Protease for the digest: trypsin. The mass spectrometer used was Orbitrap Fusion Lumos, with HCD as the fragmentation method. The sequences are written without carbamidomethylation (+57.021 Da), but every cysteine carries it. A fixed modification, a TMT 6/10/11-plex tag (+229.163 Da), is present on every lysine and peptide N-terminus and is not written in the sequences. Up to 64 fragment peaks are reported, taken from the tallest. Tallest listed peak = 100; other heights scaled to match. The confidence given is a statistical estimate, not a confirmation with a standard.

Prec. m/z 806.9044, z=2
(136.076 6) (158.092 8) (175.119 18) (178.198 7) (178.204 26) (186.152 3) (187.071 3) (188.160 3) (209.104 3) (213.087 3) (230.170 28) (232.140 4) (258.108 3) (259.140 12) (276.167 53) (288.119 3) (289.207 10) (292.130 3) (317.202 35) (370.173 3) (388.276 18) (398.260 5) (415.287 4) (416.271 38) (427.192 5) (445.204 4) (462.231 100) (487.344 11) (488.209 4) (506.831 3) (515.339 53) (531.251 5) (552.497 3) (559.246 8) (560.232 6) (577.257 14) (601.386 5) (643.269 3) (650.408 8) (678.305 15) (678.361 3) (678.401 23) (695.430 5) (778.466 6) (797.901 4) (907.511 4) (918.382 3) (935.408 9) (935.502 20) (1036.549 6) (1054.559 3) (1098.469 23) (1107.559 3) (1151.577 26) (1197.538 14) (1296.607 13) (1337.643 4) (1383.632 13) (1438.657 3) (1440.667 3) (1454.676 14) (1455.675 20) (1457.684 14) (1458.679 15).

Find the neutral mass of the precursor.
1611.794 Da, where the mass equals 2 times (m/z − 1.00728).

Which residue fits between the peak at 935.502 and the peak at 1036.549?
Observed 101.047, residue mass 101.048, matched to threonine (T).

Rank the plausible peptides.
SVVYQETN(+0.98)GETR
Confidence in the match: almost certain

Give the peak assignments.
y4 462.231 | b3 515.339 | y2 276.167 | b2 416.271 | b1 317.202 | intact tag 230.170 | b8 1151.577 | y9 1098.469 | b4 678.401 | b6 935.502 | a2 388.276 | y1 175.119 | y6 678.305 | y10 1197.538 | y5 577.257 | y11 1296.607 | y2-NH3 259.140 | a3 487.344 | a1 289.207 | y8 935.408 | y1-NH3 158.092 | a4 650.408 | y5-H2O 559.246 | b7 1036.549 | Imm-Y 136.076 | y5-NH3 560.232 | b2-H2O 398.260 | b10 1337.643 | y4-NH3 445.204 | p-H2O++ 797.901 | a6 907.511 | y8-NH3 918.382 | YQ internal 292.130 | GE internal 187.071 | GET internal 288.119 | QE internal 258.108

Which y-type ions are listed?
y1, y2, y4, y5, y6, y8, y9, y10 and y11.